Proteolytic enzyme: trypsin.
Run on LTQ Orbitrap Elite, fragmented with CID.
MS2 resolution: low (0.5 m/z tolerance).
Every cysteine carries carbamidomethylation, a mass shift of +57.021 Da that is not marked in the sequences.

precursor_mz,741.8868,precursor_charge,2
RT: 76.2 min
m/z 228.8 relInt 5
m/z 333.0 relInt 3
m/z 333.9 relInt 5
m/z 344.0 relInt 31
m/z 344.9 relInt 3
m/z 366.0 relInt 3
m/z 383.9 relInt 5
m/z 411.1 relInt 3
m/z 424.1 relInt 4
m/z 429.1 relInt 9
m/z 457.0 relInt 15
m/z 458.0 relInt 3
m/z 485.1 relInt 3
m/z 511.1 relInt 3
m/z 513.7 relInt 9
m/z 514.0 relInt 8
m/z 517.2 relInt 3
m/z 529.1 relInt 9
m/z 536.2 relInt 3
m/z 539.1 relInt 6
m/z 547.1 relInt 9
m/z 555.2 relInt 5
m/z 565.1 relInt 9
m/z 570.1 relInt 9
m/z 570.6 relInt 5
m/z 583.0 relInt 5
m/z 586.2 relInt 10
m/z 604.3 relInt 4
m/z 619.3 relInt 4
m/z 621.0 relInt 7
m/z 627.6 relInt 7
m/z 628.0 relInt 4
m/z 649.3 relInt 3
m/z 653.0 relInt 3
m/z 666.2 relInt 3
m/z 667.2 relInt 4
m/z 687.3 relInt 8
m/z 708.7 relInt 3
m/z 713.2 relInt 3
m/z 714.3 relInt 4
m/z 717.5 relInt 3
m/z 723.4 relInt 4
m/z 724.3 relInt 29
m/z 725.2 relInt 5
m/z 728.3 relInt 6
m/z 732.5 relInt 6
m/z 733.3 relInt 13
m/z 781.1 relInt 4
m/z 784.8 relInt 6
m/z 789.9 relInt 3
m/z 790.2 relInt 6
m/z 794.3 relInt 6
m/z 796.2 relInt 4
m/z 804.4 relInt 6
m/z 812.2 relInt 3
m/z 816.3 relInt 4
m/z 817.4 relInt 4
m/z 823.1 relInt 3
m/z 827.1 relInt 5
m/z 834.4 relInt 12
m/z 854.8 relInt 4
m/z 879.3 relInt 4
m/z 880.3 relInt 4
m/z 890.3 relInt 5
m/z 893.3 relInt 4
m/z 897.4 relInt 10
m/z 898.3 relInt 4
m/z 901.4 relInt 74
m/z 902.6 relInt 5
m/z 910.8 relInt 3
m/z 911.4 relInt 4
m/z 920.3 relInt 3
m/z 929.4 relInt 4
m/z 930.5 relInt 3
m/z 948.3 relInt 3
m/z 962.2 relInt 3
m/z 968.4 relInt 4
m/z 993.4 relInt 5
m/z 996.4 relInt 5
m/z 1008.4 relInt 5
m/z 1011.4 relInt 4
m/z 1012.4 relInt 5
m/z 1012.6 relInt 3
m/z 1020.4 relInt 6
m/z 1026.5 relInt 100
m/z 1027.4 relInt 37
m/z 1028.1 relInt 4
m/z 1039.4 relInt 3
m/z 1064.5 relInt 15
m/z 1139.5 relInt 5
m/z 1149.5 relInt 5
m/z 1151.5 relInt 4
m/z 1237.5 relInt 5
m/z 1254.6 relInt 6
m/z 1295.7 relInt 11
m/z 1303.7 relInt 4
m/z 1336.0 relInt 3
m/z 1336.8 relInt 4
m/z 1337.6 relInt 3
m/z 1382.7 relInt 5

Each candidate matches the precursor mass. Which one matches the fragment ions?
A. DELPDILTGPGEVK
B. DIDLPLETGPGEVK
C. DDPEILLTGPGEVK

B - DIDLPLETGPGEVK. Matched b and y ions by option: 10 for A, 19 for B and 12 for C.

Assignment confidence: 0.99
Peak assignments: 344.0 is b3, 429.1 is a4, 457.0 is b4, 458.0 is b4 isotope, 513.7 is y10++, 529.1 is y5, 536.2 is b5-H2O, 570.1 is y11++, 586.2 is y6, 649.3 is b6-H2O, 667.2 is b6, 687.3 is y7, 796.2 is b7, 816.3 is y8, 879.3 is b8-H2O, 897.4 is b8, 898.3 is b8 isotope, 911.4 is y9-H2O, 929.4 is y9, 1008.4 is y10-H2O, 1026.5 is y10, 1027.4 is y10 isotope, 1139.5 is y11, 1254.6 is y12